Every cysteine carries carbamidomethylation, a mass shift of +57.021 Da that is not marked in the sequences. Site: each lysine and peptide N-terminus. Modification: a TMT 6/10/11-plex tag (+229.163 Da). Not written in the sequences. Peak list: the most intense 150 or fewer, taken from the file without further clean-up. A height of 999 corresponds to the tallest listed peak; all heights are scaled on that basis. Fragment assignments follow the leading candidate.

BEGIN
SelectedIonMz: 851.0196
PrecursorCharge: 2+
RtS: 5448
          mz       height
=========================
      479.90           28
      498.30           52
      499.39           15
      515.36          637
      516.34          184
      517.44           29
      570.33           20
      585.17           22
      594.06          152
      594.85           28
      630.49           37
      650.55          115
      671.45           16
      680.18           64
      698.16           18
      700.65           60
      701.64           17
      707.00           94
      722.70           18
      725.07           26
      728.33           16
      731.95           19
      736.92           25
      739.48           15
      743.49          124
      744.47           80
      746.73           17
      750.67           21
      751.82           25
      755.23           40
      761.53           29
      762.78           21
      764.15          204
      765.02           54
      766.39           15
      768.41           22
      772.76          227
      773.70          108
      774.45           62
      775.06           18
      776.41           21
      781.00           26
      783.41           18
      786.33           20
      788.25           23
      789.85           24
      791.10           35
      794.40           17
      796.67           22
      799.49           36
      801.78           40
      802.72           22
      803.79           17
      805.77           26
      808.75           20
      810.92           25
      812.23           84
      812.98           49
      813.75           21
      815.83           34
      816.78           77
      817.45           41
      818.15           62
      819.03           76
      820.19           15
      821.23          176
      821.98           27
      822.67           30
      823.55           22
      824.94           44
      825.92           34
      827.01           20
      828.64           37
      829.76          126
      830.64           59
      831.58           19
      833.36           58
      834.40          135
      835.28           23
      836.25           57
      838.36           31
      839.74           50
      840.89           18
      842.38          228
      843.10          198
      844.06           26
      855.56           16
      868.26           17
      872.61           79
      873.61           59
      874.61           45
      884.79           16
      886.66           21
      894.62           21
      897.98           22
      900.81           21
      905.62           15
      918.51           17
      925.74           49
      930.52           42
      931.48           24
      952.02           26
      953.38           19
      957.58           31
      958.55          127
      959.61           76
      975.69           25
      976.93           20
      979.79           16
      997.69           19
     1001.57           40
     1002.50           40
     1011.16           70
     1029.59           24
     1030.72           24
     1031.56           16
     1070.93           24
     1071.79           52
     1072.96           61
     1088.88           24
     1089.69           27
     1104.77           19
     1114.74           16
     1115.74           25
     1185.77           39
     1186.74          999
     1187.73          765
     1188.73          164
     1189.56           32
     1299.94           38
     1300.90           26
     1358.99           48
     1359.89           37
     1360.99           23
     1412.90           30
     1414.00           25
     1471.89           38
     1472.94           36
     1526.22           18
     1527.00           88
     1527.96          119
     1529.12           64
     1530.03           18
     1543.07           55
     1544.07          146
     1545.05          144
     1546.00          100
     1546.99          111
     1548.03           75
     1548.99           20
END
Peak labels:
515.36 → y(4)
630.49 → y(5)
743.49 → y(6)
872.61 → y(7)
1001.57 → y(8)
829.76 → b(3)
958.55 → b(4)
1071.79 → b(5)
1186.74 → b(6)
594.06 → b(6)^2
650.55 → b(7)^2
1412.90 → b(8)
707.00 → b(8)^2
1527.00 → b(9)
764.15 → b(9)^2
498.30 → y(4)-NH3
842.38 → p-H2O^2
499.39 → y(4)-NH3 M+1
516.34 → y(4) M+1
830.64 → b(3) M+1
959.61 → b(4) M+1
1187.73 → b(6) M+1
1414.00 → b(8) M+1
Candidate sequences:
- LKEEIDLLNR: very strong
Mods: only the fixed ones; Formula: C70[13C]8H135N17[15N]2O22; Theoretical neutral mass: 1700.0238 Da; Share of listed intensity explained: 45%; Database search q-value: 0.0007; From protein: PRKC apoptosis WT1 regulator protein (PAWR, Q96IZ0); Position in protein: 303-312; Organism: Homo sapiens

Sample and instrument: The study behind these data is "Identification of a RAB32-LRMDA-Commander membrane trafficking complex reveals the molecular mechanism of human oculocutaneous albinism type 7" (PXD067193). Source organism: Homo sapiens. Digestion protease: trypsin. Ion dissociation was performed by CID. Expect fragment mass errors of up to 0.5 m/z.